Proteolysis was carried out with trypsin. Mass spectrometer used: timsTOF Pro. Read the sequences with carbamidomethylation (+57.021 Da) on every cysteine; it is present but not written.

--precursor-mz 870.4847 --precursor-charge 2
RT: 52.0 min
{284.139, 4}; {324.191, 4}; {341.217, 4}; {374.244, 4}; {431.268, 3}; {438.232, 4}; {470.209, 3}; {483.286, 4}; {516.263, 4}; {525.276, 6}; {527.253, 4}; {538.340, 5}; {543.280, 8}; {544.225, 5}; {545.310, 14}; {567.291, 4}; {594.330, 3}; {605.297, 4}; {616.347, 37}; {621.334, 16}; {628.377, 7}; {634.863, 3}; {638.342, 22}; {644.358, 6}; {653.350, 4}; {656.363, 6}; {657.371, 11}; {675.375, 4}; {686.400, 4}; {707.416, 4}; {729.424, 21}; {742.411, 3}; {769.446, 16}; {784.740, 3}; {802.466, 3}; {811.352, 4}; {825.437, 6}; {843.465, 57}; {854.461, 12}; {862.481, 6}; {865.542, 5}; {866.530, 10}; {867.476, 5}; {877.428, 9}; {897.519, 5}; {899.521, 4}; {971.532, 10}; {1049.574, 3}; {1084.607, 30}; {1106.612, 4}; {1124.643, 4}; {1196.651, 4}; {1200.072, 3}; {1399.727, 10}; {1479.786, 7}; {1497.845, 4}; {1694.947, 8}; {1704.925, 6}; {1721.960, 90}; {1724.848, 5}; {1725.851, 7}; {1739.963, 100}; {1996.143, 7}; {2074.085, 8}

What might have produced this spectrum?
QIVDSILQNIANGNLK (0.99)

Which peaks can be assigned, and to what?
1739.96,precursor
843.47,y8
616.35,y6
1084.61,y10
638.34,b6-H2O
729.42,y7
769.45,b7
545.31,y5
971.53,y9
1399.73,y13
543.28,b5
525.28,b5-H2O
656.36,b6
897.52,b8
341.22,b3
374.24,y3
1124.64,b10
324.19,b3-NH3
438.23,b4-H2O
1106.61,b10-H2O
431.27,y4

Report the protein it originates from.
Transcriptional regulator, GntR family (SAMN05444388_11287, A0A1M6Z887), residues 18 to 33; it is shared, with other genes numbering 1.